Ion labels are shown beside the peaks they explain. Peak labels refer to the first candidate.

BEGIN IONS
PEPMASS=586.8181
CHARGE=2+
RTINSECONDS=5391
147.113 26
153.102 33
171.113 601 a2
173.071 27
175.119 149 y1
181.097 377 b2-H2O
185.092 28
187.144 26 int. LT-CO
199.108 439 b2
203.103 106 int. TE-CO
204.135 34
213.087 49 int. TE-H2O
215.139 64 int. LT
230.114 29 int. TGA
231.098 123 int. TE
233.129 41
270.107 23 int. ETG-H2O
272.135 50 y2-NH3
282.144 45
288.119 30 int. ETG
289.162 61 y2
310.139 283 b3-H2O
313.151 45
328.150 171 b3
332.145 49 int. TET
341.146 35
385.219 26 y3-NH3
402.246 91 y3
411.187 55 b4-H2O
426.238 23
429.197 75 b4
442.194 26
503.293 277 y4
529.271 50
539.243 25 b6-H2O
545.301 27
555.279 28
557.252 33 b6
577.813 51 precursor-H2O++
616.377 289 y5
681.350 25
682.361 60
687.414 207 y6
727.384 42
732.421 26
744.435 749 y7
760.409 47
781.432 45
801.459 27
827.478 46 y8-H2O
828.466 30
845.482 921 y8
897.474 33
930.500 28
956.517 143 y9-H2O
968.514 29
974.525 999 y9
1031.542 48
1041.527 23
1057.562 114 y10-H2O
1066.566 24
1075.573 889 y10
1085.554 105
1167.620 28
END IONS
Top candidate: PTETGALTLNR, probability 99%
Mods: none; Error: +1.7 ppm; Matched intensity: 88%; Backbone bonds with an ion: 10 of 10; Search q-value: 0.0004; Protein: 3-ketoacyl-CoA thiolase, mitochondrial (Acaa2, P13437); Cleavage: one end was not made by the enzyme

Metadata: The sample was taken from Rattus norvegicus. Sample conditions: strain: Sprague-Dawley; material: liver; treatment: none (standard diet alone); dose: 0 mg/kg body weight; medium: standard diet; time: 12 weeks. Enzymatic digestion was performed using trypsin. Spectra from Q Exactive, fragmentation method HCD.